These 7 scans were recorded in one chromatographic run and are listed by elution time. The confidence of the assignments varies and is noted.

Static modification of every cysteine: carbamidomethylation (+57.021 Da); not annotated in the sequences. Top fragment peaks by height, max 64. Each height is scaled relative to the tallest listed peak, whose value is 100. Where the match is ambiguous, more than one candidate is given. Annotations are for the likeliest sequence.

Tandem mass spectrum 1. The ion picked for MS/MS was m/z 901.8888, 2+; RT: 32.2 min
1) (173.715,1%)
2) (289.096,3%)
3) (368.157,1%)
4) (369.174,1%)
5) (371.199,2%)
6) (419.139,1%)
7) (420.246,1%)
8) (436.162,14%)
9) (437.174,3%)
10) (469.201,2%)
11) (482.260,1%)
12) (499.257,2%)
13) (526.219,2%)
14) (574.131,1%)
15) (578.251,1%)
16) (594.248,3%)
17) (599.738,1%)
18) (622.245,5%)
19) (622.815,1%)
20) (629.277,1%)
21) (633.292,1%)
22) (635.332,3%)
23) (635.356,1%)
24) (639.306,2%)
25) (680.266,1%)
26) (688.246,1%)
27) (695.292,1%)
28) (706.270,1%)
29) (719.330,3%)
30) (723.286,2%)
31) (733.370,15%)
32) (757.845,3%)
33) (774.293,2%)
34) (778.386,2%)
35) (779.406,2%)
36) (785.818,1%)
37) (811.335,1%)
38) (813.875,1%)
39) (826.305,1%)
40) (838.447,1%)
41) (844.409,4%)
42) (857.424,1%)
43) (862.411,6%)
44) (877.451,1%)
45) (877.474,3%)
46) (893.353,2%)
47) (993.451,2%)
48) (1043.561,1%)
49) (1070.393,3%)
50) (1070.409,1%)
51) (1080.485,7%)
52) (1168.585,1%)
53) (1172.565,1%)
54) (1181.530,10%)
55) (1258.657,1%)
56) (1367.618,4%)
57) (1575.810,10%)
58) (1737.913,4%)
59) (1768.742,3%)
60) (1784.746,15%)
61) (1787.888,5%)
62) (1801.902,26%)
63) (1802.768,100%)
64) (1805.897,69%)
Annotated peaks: 371.199 = y3 +HSK | 499.257 = y4 +Q | 733.370 = y6 +PH | 862.411 = y7 +E | 993.451 = y8 +M | 1080.485 = y9 +S | 1181.530 = y10 +T | 1367.618 = y11 +W | 757.845 = y12^2 +F | 289.096 = b2 +CQ | 436.162 = b3 +F | 622.245 = b4 +W | 723.286 = b5 +T | 1070.409 = b8 +SME | 844.409 = y7-H2O | 419.139 = b3-NH3 | 706.270 = b5-NH3 | 594.248 = a4 | 695.292 = a5 | 1802.768 = prec
Proposed peptides:
- CQFWTSMEPHQHSK (99%)
Mods: only the fixed ones

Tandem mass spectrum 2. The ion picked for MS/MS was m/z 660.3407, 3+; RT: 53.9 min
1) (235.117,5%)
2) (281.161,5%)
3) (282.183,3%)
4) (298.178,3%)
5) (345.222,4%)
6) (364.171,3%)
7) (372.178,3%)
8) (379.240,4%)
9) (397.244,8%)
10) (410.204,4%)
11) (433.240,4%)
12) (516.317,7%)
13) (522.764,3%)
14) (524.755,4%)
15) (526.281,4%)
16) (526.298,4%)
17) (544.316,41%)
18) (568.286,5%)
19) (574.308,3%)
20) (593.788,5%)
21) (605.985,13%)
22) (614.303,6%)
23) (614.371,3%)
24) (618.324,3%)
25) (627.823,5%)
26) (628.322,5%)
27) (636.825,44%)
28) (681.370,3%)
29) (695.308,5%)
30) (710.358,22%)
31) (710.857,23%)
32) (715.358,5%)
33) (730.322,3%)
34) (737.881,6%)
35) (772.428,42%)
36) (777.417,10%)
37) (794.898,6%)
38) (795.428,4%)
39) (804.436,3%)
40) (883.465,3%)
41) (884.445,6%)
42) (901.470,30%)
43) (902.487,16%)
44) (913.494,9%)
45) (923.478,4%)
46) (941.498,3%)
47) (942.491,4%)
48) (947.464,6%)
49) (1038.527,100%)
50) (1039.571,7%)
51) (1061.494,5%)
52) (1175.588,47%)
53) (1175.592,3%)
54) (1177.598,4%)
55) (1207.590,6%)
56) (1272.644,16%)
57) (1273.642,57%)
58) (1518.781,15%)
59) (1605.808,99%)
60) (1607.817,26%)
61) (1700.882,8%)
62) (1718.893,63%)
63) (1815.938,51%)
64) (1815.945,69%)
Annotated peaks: 345.222 = y3 +VAR | 544.316 = y5 +AQ | 772.428 = y7 +LD | 901.470 = y8 +E | 1038.527 = y9 +H | 1175.592 = y10 +H | 1272.644 = y11 +P | 636.825 = y11^2 | 710.358 = y12^2 +F | 1518.781 = y13 +V | 1605.808 = y14 +S | 1718.893 = y15 +L | 1815.945 = y16 +P | 605.985 = y16^3 | 804.436 = b7 | 941.498 = b8 +H | 1207.590 = b10 +HE | 883.465 = y8-H2O | 884.445 = y8-NH3 | 627.823 = y11-H2O^2 | 794.898 = y14-NH3^2 | 1700.882 = y15-H2O | 923.478 = b8-H2O | 913.494 = a8 | 235.117 = internal PH | 372.178 = internal PHH | 397.244 = internal PLSV | 614.303 = internal PHHEL | 628.322 = y11-H2O^2+i | 710.857 = y12^2+i
Proposed peptides:
- YPLSVFPHHELDAQVAR (99%)
Mods: none

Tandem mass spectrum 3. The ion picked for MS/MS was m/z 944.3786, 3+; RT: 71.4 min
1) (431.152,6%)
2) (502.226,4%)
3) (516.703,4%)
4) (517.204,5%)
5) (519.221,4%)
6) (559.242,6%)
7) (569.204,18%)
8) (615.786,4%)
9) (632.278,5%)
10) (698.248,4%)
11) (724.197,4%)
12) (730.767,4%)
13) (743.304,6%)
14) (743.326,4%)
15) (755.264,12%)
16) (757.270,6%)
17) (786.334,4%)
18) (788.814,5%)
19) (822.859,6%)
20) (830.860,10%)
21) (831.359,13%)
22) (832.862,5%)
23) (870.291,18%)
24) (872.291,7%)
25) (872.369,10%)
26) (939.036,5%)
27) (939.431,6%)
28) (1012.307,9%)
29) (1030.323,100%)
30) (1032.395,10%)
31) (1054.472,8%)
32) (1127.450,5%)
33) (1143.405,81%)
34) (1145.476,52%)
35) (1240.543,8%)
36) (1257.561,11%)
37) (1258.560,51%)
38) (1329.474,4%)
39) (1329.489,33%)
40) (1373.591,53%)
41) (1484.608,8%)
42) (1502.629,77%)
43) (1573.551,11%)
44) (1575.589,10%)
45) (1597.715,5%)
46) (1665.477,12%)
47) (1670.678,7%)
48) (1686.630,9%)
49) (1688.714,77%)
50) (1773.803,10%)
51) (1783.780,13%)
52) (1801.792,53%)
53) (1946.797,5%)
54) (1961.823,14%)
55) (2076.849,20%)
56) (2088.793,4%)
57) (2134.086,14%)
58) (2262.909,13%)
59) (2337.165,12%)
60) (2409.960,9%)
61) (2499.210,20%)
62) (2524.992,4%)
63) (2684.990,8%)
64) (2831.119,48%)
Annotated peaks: 569.204 = y4 | 698.248 = y5 +E | 755.264 = y6 +G | 870.291 = y7 +D | 1030.323 = y8 +C | 1143.405 = y9 +I | 1329.489 = y10 +W | 1573.551 = y12 +DE | 1686.630 = y13 +L | 2088.793 = y16 +ECL | 743.326 = b6 | 872.369 = b7 +E | 1032.395 = b8 +C | 516.703 = b8^2 | 1145.476 = b9 +L | 1258.560 = b10 +L | 1373.591 = b11 +D | 1502.629 = b12 +E | 1688.714 = b13 +W | 1801.792 = b14 +I | 1961.823 = b15 +C | 2076.849 = b16 +D | 2262.909 = b18 +GE | 2409.960 = b19 +M(ox) | 2524.992 = b20 +D | 2684.990 = b21 +C | 1012.307 = y8-H2O | 1240.543 = b10-H2O | 1484.608 = b12-H2O | 743.304 = b12-NH3^2 | 1783.780 = b14-H2O | 1773.803 = a14 | 2831.119 = prec | 431.152 = internal DEW | 517.204 = b8^2+i
Proposed peptides:
- RCPNSQECLLDEWICDGEM(ox)DCK (99%)
Mods: oxidation on M19

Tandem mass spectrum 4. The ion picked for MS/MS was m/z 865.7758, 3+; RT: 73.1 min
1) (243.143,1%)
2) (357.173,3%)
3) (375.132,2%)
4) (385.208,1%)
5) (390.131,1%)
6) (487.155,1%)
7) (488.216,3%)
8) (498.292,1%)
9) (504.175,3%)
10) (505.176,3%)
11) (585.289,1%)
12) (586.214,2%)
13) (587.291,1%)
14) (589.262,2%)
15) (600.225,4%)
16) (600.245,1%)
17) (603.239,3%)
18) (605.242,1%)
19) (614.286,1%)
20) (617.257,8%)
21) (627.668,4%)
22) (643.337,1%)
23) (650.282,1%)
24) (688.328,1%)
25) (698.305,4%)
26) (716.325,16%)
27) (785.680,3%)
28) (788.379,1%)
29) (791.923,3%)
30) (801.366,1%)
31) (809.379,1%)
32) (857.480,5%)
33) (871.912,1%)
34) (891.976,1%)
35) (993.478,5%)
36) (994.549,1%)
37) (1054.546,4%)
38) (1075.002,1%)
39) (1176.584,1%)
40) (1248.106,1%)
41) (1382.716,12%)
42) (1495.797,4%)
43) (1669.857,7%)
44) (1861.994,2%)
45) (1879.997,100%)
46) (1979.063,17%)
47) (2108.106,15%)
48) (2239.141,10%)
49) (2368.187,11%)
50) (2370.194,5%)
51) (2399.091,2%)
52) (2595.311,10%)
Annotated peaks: 857.480 = y8 | 994.549 = y9 +H | 643.337 = y11^2 +YQ | 1382.716 = y12 +P | 1495.797 = y13 +L | 791.923 = y14^2 +S | 1669.857 = y15 +S | 891.976 = y16^2 +I | 1879.997 = y17 +P | 1979.063 = y18 +V | 2108.106 = y19 +E | 1054.546 = y19^2 | 2239.141 = y20 +M | 2368.187 = y21 +E | 357.173 = b3 +INE | 488.216 = b4 +M | 617.257 = b5 +E | 716.325 = b6 +V | 1861.994 = y17-H2O | 589.262 = a5 | 688.328 = a6 | 2595.311 = prec | 375.132 = internal NEM | 385.208 = internal PISS | 390.131 = internal EME | 498.292 = internal PISSL | 504.175 = internal NEME
Proposed peptides:
- INEMEVPISSLPYQHPSGSIQIR (99%)
Mods: none

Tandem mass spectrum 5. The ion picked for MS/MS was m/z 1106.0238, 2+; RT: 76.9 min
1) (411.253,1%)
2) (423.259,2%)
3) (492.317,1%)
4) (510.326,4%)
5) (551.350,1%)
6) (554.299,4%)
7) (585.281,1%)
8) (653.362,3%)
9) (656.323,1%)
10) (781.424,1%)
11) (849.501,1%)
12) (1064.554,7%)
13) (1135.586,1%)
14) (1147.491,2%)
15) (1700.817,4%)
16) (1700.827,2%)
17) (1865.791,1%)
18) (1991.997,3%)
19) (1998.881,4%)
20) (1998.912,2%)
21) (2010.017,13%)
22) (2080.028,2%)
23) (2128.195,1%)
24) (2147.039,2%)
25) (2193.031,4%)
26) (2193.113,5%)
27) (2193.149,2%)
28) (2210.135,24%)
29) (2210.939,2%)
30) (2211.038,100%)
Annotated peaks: 423.259 = y3 +LYK | 554.299 = y4 +M | 653.362 = y5 +V | 781.424 = y6 +Q | 1064.554 = y8 +PW | 1135.586 = y9 +A | 1998.881 = y18 | 585.281 = b6 | 656.323 = b7 +A | 1147.491 = b12 | 2211.038 = prec
Proposed peptides:
- IVGGEEAEM(ox)GSAPWQVMLYK (90%)
Mods: oxidation on M9

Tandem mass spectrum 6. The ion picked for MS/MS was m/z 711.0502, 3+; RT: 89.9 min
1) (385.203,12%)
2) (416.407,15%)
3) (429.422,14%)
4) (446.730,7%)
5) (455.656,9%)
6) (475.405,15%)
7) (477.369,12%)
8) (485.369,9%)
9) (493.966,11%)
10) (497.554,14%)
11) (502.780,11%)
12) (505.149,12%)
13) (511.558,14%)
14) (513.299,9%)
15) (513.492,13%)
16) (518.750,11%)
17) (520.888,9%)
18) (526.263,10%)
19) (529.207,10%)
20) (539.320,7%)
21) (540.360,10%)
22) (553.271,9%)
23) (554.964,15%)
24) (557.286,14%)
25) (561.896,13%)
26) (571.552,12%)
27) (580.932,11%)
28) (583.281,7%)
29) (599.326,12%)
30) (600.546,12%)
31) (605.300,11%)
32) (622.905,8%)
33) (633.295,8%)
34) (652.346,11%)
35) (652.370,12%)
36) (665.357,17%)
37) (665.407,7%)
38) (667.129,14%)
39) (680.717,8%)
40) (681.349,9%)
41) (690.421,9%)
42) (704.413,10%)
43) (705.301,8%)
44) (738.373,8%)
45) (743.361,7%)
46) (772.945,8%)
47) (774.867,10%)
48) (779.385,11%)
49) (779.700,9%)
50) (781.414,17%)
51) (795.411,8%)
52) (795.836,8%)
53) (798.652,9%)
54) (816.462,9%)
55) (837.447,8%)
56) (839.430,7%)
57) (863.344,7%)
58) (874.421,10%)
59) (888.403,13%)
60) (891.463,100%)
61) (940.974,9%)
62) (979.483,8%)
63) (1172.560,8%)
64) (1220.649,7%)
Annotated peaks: 665.357 = y5 | 891.463 = y7 +PE | 502.780 = y8^2 +L | 513.299 = b5 | 874.421 = y7-NH3 | 681.349 = b7-NH3 | 781.414 = b8-H2O
Proposed peptides:
- ALSLQANTISQLPEEIFTR (60%)
- anything else (40%)

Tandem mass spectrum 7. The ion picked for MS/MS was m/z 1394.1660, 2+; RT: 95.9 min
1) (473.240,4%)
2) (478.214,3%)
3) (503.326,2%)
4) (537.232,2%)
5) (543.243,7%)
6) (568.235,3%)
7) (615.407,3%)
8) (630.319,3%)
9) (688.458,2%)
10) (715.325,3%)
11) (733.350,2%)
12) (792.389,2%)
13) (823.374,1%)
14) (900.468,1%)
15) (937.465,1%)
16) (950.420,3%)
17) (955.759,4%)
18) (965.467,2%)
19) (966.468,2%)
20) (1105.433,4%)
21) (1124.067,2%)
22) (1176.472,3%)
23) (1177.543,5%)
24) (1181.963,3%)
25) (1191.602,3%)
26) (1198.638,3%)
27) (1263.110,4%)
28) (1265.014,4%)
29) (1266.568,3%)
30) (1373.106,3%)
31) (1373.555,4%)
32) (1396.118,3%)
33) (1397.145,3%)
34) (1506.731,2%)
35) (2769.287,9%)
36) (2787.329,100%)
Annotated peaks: 478.214 = y4 | 950.420 = y9 | 1177.543 = y12 +LGG | 1263.110 = y25^2 | 568.235 = b5 | 965.467 = b9 | 2787.329 = prec | 966.468 = b9+i
Proposed peptides:
- DFFGTGQLVNPSFLSLGGCAAIGEDSK (60%)
- anything else (40%)

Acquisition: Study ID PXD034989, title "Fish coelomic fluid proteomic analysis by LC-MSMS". The sample was digested using trypsin. Spectra were acquired on timsTOF Pro.